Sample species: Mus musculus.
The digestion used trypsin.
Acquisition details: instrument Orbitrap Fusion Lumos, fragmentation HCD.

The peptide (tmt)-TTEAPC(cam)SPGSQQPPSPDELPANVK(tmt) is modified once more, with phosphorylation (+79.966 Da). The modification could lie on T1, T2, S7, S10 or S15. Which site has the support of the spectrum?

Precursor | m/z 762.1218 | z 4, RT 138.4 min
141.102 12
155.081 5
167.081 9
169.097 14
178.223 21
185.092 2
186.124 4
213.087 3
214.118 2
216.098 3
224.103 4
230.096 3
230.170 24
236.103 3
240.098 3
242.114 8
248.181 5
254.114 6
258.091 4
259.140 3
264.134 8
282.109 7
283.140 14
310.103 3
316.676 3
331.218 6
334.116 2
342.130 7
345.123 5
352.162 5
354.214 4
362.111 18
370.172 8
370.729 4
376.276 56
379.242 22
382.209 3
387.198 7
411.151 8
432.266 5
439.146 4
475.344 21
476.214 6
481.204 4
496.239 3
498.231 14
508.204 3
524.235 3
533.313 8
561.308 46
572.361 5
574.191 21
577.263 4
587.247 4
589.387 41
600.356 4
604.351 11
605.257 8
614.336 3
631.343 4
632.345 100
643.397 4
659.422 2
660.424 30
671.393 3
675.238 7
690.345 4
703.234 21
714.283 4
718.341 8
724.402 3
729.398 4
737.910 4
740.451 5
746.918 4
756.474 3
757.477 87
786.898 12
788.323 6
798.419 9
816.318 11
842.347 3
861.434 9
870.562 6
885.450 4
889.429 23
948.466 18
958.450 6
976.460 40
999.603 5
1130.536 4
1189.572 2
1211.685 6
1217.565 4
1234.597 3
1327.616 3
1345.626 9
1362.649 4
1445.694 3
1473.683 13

The modification is placed on S15, which gives (tmt)-TTEAPC(cam)SPGSQQPPS(ph)PDELPANVK(tmt). The site that agrees with y(12) 2+ at 786.898, b(11) at 1345.626 and b(12) at 1473.683 is S15 and not S10. Modification at S15 explains y(12) 2+ at 786.898, b(7) at 976.460 and b(12) at 1473.683; modification at S7 does not. b(3) at 561.308, b(4) at 632.345 and b(7) at 976.460 can be explained by S15 but not by T2.

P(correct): 99%
Fragment matches:
376.28: y(1)
475.34: y(2)
589.39: y(3)
660.42: y(4)
757.48: y(5)
379.24: y(5) 2+
870.56: y(6)
999.60: y(7)
1211.69: y(9)
786.90: y(12) 2+
331.22: b(1)
432.27: b(2)
561.31: b(3)
632.35: b(4)
729.40: b(5)
889.43: b(6)
976.46: b(7)
1130.54: b(9)
1217.57: b(10)
1345.63: b(11)
1473.68: b(12)
572.36: y(3)-NH3
643.40: y(4)-NH3
740.45: y(5)-NH3
370.73: y(5)-NH3 2+
737.91: y(12)-H3PO4 2+
614.34: b(4)-H2O
958.45: b(7)-H2O
1327.62: b(11)-H2O
533.31: a(3)
604.35: a(4)
861.43: a(6)
948.47: a(7)
1189.57: a(10)
1445.69: a(12)
141.10: int(AP-CO)
155.08: int(PG)
167.08: int(SP-H2O)
169.10: int(AP)
185.09: int(SP)
186.12: int(NV-CO)
213.09: int(PD)
214.12: int(NV)
216.10: int(SQ)
224.10: int(SPG-H2O)
230.10: int(PC(cam)-CO)
242.11: int(SPG)
258.09: int(PC(cam))
283.14: int(PAN)
342.13: int(PDE)
345.12: int(PC(cam)S)
362.11: int(PPS(ph))
370.17: int(PGSQ)
382.21: int(PANV)
498.23: int(PGSQQ)
574.19: int(PPS(ph)PD)
703.23: int(PPS(ph)PDE)
230.17: cleaved tag